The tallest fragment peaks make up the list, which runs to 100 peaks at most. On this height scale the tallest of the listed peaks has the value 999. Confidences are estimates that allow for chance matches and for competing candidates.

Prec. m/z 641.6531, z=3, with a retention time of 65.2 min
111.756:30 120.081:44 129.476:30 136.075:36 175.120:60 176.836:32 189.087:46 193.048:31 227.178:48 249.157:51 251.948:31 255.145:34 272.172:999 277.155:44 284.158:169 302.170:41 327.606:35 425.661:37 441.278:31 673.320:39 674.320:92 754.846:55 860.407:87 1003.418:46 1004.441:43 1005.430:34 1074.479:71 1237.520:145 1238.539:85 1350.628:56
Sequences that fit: none found

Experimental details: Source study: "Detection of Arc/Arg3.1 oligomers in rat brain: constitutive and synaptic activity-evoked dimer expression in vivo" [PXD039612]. Sample source (organism): Rattus norvegicus. Digestion protease: trypsin. Mass spectrometer Orbitrap Exploris 480, fragmentation HCD.